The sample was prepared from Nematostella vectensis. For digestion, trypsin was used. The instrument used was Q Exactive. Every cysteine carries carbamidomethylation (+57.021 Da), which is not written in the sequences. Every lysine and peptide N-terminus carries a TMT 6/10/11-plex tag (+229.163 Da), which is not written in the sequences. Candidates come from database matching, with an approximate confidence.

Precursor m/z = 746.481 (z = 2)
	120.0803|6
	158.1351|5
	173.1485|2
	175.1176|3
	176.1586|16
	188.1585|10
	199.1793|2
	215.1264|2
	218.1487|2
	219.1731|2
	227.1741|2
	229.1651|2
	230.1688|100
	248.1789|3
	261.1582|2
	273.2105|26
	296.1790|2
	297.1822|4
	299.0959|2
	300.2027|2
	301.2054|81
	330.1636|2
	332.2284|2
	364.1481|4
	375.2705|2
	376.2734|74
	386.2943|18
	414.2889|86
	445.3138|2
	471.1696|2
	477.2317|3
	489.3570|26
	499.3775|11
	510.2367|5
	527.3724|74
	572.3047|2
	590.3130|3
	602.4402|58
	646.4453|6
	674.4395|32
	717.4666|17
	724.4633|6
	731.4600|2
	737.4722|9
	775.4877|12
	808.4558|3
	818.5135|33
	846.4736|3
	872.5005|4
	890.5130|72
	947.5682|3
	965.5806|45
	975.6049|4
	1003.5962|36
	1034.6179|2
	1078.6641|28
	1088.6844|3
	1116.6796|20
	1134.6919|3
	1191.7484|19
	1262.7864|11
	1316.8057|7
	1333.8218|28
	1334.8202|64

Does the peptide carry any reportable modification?
No reportable modification.

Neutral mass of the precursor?
1490.947 Da. Working: subtract the proton mass 1.00728 from the m/z, then multiply by 2.

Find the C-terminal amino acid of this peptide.
That is lysine (K).

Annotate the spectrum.
376.2734 is y1 +K, 489.3570 is y2 +I, 602.4402 is y3 +L, 717.4666 is y4 +D, 818.5135 is y5 +T, 965.5806 is y6 +F, 1078.6641 is y7 +L, 1191.7484 is y8 +L, 301.2054 is b1 +A, 414.2889 is b2 +L, 527.3724 is b3 +L, 674.4395 is b4 +F, 775.4877 is b5 +T, 890.5130 is b6 +D, 1003.5962 is b7 +L, 1116.6796 is b8 +I, 947.5682 is y6-H2O, 872.5005 is b6-H2O, 273.2105 is a1, 386.2943 is a2, 499.3775 is a3, 646.4453 is a4, 975.6049 is a7, 1088.6844 is a8, 737.4722 is prec-H2O++, 199.1793 is internal LL-CO, 227.1741 is internal LL, 261.1582 is internal LF, 330.1636 is internal TDL, 364.1481 is internal FTD, 477.2317 is internal LFTD, 120.0803 is immonium F, 230.1688 is cleaved tag

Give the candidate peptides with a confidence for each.
#1 ALLFTDLIK [0.99]

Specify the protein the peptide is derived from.
VPS35 endosomal protein-sorting factor-like (NEMVEDRAFT_v1g167661, A7S8D2), residues 344 to 352.

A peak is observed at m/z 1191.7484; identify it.
The m/z 1191.7484 peak is y8, meaning the last 8 residues (LLFTDLIK), charge 1+.